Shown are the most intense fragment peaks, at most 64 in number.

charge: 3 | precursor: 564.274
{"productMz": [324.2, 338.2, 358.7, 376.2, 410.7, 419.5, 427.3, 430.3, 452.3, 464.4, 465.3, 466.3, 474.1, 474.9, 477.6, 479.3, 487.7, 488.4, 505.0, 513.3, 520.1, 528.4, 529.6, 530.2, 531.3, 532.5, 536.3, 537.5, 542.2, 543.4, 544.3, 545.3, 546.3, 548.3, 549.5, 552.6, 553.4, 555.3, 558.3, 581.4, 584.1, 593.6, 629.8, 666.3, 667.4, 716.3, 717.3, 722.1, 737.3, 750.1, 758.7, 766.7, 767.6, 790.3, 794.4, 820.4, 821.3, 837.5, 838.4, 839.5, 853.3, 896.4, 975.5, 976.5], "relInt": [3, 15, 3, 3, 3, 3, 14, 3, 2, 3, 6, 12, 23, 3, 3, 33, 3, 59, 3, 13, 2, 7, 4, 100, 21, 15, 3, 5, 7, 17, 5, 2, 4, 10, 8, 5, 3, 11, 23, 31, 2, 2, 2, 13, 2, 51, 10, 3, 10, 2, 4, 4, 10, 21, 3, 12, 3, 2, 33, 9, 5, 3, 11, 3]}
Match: (tmt)-SYGEATHWPNSGR [99%]
Calculated mass: 1689.8062 Da | Matched intensity: 65% | Cleavages seen: 6 of 12 | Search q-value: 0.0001 | Precursor neutral mass: 1689.800 Da | Residues whose order the peaks leave open: S1-E4, N10-R13
Fragment annotation: y6(2+) 358.7; y7(2+) 427.3; a2 452.3; b7-H2O(2+) 479.3; b7(2+) 488.4; y9(2+) or y5-NH3 513.3; y5 530.2; y5 13C 531.3; precursor-H2O(3+) 558.3; b8(2+) 581.4; b9(2+) 629.8; b4 666.3; b4 13C 667.4; y6 716.3; y6 13C 717.3; b5 737.3; b6-H2O 820.4; b6-H2O 13C 821.3; b6 838.4; b6 13C 839.5; y7 853.3; b7 975.5; b7 13C 976.5

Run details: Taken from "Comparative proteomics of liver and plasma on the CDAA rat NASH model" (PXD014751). The material is from Rattus norvegicus. Experimental condition: strain: Han Wistar (RjHan:WI); time: 12 weeks on diet; diet: CDAA and CSAA animals mixed in one TMT plex. The proteins had been digested by trypsin. How were the spectra acquired? On Orbitrap Fusion Lumos, using CID. Fragment masses are of low resolution, good to about 0.5 m/z.